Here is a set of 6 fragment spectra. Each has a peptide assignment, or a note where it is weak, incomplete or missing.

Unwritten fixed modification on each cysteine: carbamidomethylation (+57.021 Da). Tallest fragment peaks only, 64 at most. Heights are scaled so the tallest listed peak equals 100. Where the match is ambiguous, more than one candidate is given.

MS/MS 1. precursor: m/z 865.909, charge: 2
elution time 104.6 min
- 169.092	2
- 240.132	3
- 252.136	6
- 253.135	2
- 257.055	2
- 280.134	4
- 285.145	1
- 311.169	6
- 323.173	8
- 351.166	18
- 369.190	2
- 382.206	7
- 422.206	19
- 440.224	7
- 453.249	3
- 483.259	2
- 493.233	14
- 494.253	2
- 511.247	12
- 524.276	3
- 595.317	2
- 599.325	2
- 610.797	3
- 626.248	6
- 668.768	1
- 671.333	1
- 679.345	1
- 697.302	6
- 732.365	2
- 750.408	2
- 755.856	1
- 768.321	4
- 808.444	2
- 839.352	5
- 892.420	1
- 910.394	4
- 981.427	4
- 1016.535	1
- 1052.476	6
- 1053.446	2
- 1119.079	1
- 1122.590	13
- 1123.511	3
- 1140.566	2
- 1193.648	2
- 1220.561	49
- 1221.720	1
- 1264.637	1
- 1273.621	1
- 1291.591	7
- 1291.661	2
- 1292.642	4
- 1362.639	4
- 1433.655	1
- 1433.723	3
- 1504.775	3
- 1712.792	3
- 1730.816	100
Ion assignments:
- 240.132: internal-PAA
- 280.134: b3-H2O
- 311.169: internal-PAAA
- 351.166: b4-H2O
- 382.206: internal-PAAAA
- 422.206: b5-H2O
- 493.233: b6-H2O
- 511.247: b6
- 599.325: y7-H3PO4
- 610.797: y14 2+
- 626.248: y6
- 679.345: b8
- 697.302: y7
- 732.365: b9-H2O
- 768.321: y8
- 839.352: y9
- 910.394: y10
- 981.427: y11
- 1016.535: b13-H2O
- 1052.476: y12
- 1122.590: y14-H3PO4
- 1123.511: y13
- 1193.648: y15-H3PO4
- 1220.561: y14
- 1264.637: y16-H3PO4
- 1291.591: y15
- 1362.639: y16
- 1433.655: y17
Top candidate: EPAAAAPAAAAAAAGAS(+79.97)PSK (prob. 0.60); EPAAAAPAAAAAAAGASPS(+79.97)K (prob. 0.40)
The peaks do not settle the modification site.

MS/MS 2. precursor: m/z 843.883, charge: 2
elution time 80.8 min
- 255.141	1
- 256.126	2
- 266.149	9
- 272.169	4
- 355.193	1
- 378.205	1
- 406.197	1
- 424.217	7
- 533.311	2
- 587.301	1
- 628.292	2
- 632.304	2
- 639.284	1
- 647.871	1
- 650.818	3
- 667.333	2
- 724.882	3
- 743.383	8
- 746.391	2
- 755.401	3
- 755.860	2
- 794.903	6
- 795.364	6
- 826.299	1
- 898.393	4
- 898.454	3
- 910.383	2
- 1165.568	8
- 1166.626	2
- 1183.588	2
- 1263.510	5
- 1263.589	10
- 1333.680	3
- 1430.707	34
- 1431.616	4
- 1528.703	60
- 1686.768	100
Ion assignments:
- 255.141: y2-NH3
- 256.126: b3
- 266.149: internal-APP
- 272.169: y2
- 406.197: y11-H2O 2+
- 424.217: b5
- 667.333: y17-H3PO4 2+
- 794.903: precursor-H3PO4 2+
- 898.393: y12-H3PO4
- 1165.568: y15-H3PO4
- 1263.510: y15
- 1333.680: y17-H3PO4
- 1430.707: y18-H3PO4
- 1431.616: y17
- 1528.703: y18
Top candidate: SAPPAPAVS(+79.97)GGSGGGGGAPR (prob. 0.50); SAPPAPAVSGGS(+79.97)GGGGGAPR (prob. 0.10)
The peaks do not settle the modification site.

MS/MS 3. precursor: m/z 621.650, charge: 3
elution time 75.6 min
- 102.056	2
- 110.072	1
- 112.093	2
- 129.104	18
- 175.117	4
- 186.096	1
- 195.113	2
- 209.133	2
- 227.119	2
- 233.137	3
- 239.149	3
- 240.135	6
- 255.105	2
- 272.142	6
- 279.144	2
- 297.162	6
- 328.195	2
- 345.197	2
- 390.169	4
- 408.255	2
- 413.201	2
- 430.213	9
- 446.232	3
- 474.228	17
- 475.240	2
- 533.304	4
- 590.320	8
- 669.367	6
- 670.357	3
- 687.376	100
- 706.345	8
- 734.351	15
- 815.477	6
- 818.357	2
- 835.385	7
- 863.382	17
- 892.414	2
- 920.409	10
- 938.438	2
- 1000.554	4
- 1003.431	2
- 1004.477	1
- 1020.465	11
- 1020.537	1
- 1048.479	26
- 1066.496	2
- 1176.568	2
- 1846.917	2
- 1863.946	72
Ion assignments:
- 102.056: imm(E)
- 175.117: y1
- 255.105: b2-NH3
- 328.195: y3-NH3
- 446.232: a4
- 474.228: b4
- 533.304: y5
- 590.320: y6
- 669.367: y7-H2O
- 670.357: y7-NH3
- 687.376: y7
- 734.351: b6
- 815.477: y8
- 863.382: b7
- 892.414: a8
- 920.409: b8
- 1000.554: y10
- 1048.479: b9
- 1176.568: b10
Top candidate: RDTTPYEGQKPGTSGLR (prob. 0.99)

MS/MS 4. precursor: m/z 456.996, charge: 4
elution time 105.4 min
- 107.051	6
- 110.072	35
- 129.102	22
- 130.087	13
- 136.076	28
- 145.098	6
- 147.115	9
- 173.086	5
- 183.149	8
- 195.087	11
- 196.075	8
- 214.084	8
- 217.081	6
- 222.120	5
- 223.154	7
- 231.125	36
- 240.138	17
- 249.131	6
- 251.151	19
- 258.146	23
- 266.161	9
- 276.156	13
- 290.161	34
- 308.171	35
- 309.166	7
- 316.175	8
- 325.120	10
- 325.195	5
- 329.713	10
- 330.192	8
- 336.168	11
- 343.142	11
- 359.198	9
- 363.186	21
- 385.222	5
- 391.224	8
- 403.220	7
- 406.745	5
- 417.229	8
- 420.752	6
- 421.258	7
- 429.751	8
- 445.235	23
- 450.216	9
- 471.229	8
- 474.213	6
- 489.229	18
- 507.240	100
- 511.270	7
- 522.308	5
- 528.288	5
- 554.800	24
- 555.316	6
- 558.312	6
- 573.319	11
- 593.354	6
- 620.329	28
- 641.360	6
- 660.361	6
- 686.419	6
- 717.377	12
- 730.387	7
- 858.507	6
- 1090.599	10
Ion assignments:
- 110.072: imm(H)
- 129.102: y1-H2O
- 130.087: y1-NH3
- 136.076: imm(Y)
- 147.115: y1
- 195.087: internal-HG
- 217.081: internal-SE
- 223.154: internal-IH-CO
- 249.131: b2-NH3
- 251.151: internal-IH
- 258.146: y2-H2O
- 266.161: b2
- 276.156: y2
- 308.171: internal-HGI
- 359.198: y7 2+
- 363.186: y3
- 385.222: b7-H2O 2+
- 420.752: b8-H2O 2+
- 421.258: internal-GIHI
- 429.751: b8 2+
- 450.216: y4
- 489.229: y5-H2O
- 507.240: y5
- 554.800: b10 2+
- 555.316: b5-H2O
- 573.319: b5
- 620.329: y6
- 686.419: b6
- 717.377: y7
- 858.507: b8
- 1090.599: b10-H2O
Top candidate: KHGIHITAYSPLGSSEK (prob. 0.99)

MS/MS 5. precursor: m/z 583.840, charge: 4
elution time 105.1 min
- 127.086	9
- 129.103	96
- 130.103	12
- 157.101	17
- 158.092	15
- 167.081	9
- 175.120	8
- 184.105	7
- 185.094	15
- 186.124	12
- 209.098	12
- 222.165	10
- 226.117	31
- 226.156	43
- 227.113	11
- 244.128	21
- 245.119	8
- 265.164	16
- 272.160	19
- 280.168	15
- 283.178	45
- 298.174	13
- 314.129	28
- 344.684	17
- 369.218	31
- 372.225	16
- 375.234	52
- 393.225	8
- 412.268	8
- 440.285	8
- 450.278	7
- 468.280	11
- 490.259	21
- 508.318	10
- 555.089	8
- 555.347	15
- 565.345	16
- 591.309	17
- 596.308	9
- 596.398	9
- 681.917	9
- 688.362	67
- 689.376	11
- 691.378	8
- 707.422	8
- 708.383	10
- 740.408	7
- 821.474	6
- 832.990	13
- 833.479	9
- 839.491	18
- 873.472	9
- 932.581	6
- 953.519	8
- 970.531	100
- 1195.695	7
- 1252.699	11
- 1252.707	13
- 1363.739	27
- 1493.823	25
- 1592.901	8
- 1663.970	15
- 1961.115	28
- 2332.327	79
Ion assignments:
- 158.092: y1-NH3
- 175.120: y1
- 186.124: internal-GK
- 226.117: b2-H2O
- 226.156: internal-KP
- 244.128: b2
- 272.160: internal-SIA
- 283.178: internal-GPK
- 298.174: internal-PSI
- 344.684: y6 2+
- 372.225: b3
- 375.234: y3
- 468.280: b9-NH3 2+
- 490.259: y4
- 591.309: y5
- 681.917: b13 2+
- 688.362: y6
- 821.474: b8-H2O
- 839.491: b8
- 873.472: y8
- 953.519: y9-NH3
- 970.531: y9
- 1195.695: y11
- 1252.699: y12
- 1363.739: y13-NH3
- 1493.823: y14
- 1592.901: y15
- 1663.970: y16
- 1961.115: y19
- 2332.327: precursor
Top candidate: DKKPSIAVIQGPKPGKPTDLSR (prob. 0.99)

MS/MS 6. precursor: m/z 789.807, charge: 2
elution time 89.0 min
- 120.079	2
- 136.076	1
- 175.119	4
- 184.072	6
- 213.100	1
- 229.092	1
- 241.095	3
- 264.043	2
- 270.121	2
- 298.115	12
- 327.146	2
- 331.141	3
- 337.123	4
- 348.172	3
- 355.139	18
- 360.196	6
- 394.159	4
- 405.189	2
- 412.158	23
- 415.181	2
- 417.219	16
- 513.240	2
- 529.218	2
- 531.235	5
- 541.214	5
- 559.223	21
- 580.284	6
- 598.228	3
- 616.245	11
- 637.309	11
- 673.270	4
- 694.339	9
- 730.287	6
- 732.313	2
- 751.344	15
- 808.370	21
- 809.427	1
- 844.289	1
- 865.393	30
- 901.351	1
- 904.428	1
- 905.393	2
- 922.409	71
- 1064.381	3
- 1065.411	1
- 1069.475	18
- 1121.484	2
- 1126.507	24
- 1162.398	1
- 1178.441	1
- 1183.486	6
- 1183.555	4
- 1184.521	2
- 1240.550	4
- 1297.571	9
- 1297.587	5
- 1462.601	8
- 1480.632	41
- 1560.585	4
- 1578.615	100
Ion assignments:
- 120.079: imm(F)
- 136.076: imm(Y)
- 175.119: y1
- 184.072: b3-H3PO4
- 229.092: internal-GGGG
- 241.095: b4-H3PO4
- 298.115: b5-H3PO4
- 355.139: b6-H3PO4
- 360.196: y3
- 412.158: b7-H3PO4
- 417.219: y4
- 559.223: b8-H3PO4
- 580.284: y5
- 616.245: b9-H3PO4
- 637.309: y6
- 673.270: b10-H3PO4
- 694.339: y7
- 730.287: b11-H3PO4
- 751.344: y8
- 808.370: y9
- 865.393: y10
- 901.351: b14-H3PO4
- 905.393: y11-NH3
- 922.409: y11
- 1069.475: y12
- 1126.507: y13
- 1162.398: b15
- 1240.550: y15
- 1297.571: y16
- 1578.615: precursor
Top candidate: S(+79.97)GGGGGGFGGGGGGYGGQR (prob. 0.99)

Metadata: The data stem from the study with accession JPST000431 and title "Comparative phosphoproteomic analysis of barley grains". The protein sample was treated with trypsin for digestion. For these measurements the instrument was TripleTOF 5600.